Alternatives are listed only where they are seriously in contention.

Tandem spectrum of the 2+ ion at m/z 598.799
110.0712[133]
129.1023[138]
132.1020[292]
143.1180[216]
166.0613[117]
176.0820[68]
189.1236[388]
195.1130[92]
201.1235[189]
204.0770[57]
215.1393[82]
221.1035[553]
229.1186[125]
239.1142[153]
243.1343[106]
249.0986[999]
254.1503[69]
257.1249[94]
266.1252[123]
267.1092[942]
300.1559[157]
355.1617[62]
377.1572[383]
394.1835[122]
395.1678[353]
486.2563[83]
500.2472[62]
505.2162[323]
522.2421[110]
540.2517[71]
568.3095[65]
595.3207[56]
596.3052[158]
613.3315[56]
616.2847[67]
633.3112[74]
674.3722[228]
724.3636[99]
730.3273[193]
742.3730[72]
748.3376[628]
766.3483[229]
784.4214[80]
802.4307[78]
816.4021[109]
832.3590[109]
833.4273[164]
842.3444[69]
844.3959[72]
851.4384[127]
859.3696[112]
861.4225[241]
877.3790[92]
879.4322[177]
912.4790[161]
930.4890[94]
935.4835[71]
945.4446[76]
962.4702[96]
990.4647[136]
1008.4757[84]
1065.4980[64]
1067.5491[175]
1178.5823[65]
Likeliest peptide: EHQQKDLEGL, 99%
Mods: none; Elemental formula: C50H81N15O19; Calculated mass: 1195.5833 Da; Intensity explained: 70%; Backbone bonds with an ion: 8 of 9; From protein: Heat shock protein hsp-1 (hsp-1, P09446); Location: 594-603; Organism: Caenorhabditis elegans; Observed mass: 1195.583 Da; Order not shown by the fragments: K5-D6
Labelled peaks: 132.1020 y1; 189.1236 y2; 674.3722 y6; 802.4307 y7; 930.4890 y8; 1067.5491 y9; 267.1092 b2; 395.1678 b3; 766.3483 b6; 879.4322 b7; 1008.4757 b8; 1065.4980 b9; 300.1559 y3-H2O; 784.4214 y7-H2O; 912.4790 y8-H2O; 249.0986 b2-H2O; 377.1572 b3-H2O; 505.2162 b4-H2O; 633.3112 b5-H2O; 748.3376 b6-H2O; 861.4225 b7-H2O; 990.4647 b8-H2O; 239.1142 a2; 851.4384 a7; 201.1235 DL-CO internal; 215.1393 LE-CO internal; 229.1186 DL internal; 243.1343 LE internal; 257.1249 QQ internal; 266.1252 HQ internal; 394.1835 HQQ internal; 486.2563 KDLE internal; 500.2472 QQKD internal; 110.0712 Imm-H

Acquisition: Source organism: Caenorhabditis elegans. Experimental condition: strain: syp-4::ha(ie29); gfp::cosa-1(meIs8); genotype: HA-tagged SYP-4, GFP-tagged COSA-1; material: meiotic nuclei from germline; time: young adult (48 hours after L1); medium: peptone-enriched nematode growth medium with E. coli OP50; treatment: bait: anti-HA antibody (SYP-4::HA); extract: anti-HA immunoprecipitation, in-gel digestion. Digest: chymotrypsin.